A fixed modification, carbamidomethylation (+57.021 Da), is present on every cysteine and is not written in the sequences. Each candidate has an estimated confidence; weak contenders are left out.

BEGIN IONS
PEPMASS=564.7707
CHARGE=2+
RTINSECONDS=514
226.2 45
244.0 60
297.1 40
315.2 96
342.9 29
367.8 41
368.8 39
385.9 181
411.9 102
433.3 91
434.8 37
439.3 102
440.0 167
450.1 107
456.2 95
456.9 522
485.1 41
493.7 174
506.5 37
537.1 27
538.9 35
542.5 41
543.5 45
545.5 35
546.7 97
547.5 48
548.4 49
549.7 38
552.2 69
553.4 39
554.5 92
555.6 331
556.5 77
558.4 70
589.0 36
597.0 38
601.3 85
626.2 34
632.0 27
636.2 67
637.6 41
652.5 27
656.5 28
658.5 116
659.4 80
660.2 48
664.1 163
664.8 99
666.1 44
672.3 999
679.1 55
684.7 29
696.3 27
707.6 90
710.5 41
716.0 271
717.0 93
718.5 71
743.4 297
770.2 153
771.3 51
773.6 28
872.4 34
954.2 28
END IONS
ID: AANEAPAAEER
Assignment confidence: 0.99
Next best: none found
Precursor error: +5.4 ppm; Intensity explained: 42%; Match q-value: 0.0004; Protein: SSU ribosomal protein S1P (C8U37_10772, A0A2T5ILJ9); Order taken from the database: E9-R11
Fragment matches:
433.3 y(3)
672.3 y(6)
743.4 y(7)
872.4 y(8)
493.7 y(9)++
456.9 b(5)
554.5 b(6)
696.3 b(8)
439.3 b(5)-H2O
555.6 precursor-H2O++

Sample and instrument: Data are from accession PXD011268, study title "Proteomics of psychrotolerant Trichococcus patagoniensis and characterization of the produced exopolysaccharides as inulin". The sample is from Trichococcus patagoniensis. The sample: strain: DSM 18806T; material: cells; treatment: growth at 0 °C; extract: French press lysate, in-gel tryptic digest; fraction: gel slice b. The proteins were cleaved with trypsin. Instrument used: LTQ Orbitrap. Fragmentation used: CID. Fragments were measured at unit resolution, so match them within 0.5 m/z.